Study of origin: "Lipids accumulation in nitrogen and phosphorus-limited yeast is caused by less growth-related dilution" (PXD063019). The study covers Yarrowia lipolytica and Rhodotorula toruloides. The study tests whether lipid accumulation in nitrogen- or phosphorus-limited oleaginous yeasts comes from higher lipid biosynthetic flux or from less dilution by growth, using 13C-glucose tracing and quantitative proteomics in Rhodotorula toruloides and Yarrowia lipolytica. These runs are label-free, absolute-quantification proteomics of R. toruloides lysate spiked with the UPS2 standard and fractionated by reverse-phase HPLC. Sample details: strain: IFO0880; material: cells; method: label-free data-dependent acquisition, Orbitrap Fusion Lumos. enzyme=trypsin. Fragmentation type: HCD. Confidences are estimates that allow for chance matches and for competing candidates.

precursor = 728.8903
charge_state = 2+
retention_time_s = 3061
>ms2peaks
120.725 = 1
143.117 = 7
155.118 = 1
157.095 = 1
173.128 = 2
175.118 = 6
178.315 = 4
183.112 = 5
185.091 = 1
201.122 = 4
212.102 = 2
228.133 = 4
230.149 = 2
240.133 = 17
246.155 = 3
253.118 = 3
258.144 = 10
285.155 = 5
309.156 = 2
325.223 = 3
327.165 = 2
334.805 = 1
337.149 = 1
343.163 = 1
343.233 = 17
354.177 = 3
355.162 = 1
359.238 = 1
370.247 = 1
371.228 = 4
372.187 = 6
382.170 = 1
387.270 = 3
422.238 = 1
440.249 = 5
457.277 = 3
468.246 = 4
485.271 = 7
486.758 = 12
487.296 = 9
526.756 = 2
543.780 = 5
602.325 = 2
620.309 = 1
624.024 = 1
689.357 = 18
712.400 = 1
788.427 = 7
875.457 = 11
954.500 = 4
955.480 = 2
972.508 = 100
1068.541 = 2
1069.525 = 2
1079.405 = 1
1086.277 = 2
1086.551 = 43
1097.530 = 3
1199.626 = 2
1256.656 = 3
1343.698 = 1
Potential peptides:
#1 LSGINPSVSDQLAR (firm)
Modifications: none
Mass error: -1.4 ppm
Matched intensity: 86%
Bond coverage: 13 of 13
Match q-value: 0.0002
From protein: PX domain-containing protein (AAT19DRAFT_12036, A0A2T0AF50)
Protein positions: 1133-1146
Species: Rhodotorula toruloides
Observed mass: 1455.766 Da
Peak identities:
m/z 175.12: y1 +R
m/z 246.16: y2 +A
m/z 359.24: y3 +L
m/z 487.30: y4 +Q
m/z 602.33: y5 +D
m/z 689.36: y6 +S
m/z 788.43: y7 +V
m/z 875.46: y8 +S
m/z 972.51: y9 +P
m/z 486.76: y9^2+
m/z 1086.55: y10 +N
m/z 543.78: y10^2+
m/z 1199.63: y11 +I
m/z 1256.66: y12 +G
m/z 1343.70: y13 +S
m/z 201.12: b2 +LS
m/z 258.14: b3 +G
m/z 371.23: b4 +I
m/z 485.27: b5 +N
m/z 954.50: y9-18
m/z 955.48: y9-17
m/z 1068.54: y10-18
m/z 1069.53: y10-17
m/z 183.11: b2-18
m/z 240.13: b3-18
m/z 468.25: b5-17
m/z 173.13: a2
m/z 230.15: a3
m/z 343.23: a4
m/z 457.28: a5
m/z 157.10: int. PS-28
m/z 185.09: int. PS
m/z 212.10: int. NP
m/z 228.13: int. IN
m/z 285.16: int. GIN
m/z 372.19: int. SGIN